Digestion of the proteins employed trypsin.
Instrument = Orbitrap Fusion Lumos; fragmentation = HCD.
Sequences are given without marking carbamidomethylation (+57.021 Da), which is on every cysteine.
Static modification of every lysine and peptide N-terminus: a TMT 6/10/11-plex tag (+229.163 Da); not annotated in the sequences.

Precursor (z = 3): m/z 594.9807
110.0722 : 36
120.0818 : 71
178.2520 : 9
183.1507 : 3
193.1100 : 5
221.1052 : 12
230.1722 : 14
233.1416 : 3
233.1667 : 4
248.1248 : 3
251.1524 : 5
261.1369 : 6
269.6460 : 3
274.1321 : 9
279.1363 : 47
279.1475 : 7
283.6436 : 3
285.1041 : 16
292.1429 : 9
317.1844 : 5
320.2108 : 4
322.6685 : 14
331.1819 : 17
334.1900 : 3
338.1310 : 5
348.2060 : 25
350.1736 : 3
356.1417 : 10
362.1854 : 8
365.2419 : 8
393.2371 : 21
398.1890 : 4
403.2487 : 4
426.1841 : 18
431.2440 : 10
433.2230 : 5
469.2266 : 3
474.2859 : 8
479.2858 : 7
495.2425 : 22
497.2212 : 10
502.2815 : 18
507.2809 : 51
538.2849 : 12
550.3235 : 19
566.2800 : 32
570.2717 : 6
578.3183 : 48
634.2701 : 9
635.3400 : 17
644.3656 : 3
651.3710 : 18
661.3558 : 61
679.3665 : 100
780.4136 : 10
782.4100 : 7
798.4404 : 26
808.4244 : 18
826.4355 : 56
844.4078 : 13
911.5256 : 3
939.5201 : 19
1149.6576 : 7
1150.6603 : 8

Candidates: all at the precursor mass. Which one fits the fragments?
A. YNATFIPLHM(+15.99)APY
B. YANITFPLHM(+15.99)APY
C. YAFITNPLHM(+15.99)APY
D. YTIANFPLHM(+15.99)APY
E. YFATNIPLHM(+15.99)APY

A - YNATFIPLHM(+15.99)APY. b and y ions matched in the spectrum: 11 for A, 8 for B, 7 for C, 7 for D and 8 for E.

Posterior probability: 85%
Competing matches: YNATFIPLH(+15.99)MAPY, probability 15%
Ions assigned for the first candidate: H immonium 110.07 | F immonium 120.08 | tag ion 230.17 | int. LH 251.15 | y2 279.14 | int. HM(+15.99) 285.10 | int. PLH 348.21 | y3 350.17 | int. HM(+15.99)A 356.14 | a1 365.24 | b1 393.24 | int. LHM(+15.99) 398.19 | int. LHM(+15.99)A 469.23 | a2 479.29 | int. PLHM(+15.99) 495.24 | b2 507.28 | a3 550.32 | int. PLHM(+15.99)A 566.28 | y5-CH4SO 570.27 | b3 578.32 | y5 634.27 | a4 651.37 | b4-H2O 661.36 | b4 679.37 | y7-CH4SO 780.41 | a5 798.44 | b5-H2O 808.42 | b5 826.44 | y7 844.41 | a6 911.53 | b6 939.52 | b8 1149.66 | b8 M+1 1150.66